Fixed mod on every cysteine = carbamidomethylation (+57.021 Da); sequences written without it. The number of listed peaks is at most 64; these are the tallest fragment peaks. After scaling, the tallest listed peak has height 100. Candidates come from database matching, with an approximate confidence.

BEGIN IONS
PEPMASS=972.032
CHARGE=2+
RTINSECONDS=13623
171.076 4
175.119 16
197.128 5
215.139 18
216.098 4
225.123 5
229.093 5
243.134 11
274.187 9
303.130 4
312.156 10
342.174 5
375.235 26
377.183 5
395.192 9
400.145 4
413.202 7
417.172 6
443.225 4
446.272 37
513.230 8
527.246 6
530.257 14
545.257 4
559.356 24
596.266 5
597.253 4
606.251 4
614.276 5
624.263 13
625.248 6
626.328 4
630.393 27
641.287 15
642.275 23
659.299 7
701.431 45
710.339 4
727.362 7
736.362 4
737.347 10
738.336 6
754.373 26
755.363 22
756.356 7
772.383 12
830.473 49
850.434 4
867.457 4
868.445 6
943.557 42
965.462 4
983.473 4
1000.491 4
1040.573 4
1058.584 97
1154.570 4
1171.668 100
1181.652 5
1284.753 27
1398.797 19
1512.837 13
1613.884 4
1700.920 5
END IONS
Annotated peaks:
- 175.119: y(1) +R
- 274.187: y(2) +V
- 375.235: y(3) +T
- 446.272: y(4) +A
- 559.356: y(5) +L
- 630.393: y(6) +A
- 701.431: y(7) +A
- 830.473: y(8) +E
- 943.557: y(9) +L
- 1058.584: y(10) +D
- 1171.668: y(11) +L
- 1284.753: y(12) +L
- 1398.797: y(13) +N
- 1512.837: y(14) +N
- 1613.884: y(15) +T
- 1700.920: y(16) +S
- 243.134: b(2) +EL
- 545.257: b(5) +STN
- 659.299: b(6) +N
- 772.383: b(7) +L
- 1000.491: b(9) +LD
- 1040.573: y(10)-H2O
- 225.123: b(2)-H2O
- 312.156: b(3)-H2O
- 413.202: b(4)-H2O
- 527.246: b(5)-H2O
- 641.287: b(6)-H2O
- 642.275: b(6)-NH3
- 754.373: b(7)-H2O
- 755.363: b(7)-NH3
- 867.457: b(8)-H2O
- 868.445: b(8)-NH3
- 983.473: b(9)-NH3
- 215.139: a(2)
- 216.098: internal TN
- 229.093: internal NN
- 303.130: internal STN
- 342.174: internal NNL
- 417.172: internal STNN
- 443.225: internal TNNL
Best match: ELSTNNLLDLEAALATVR
Est. probability: 0.99
Modifications: none; Molecular formula: C83H143N23O30; Calculated mass: 1942.0371 Da; Matched intensity: 84%; Backbone bonds with an ion: 16 of 17; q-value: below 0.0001; Stretches of unproven order: E1-L2

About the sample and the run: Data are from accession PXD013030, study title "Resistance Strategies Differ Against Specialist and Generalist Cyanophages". Sample conditions: organism: Synechococcus; treatment: cyanophage infection. Protease used: trypsin. Instrument = Q Exactive; fragmentation = HCD.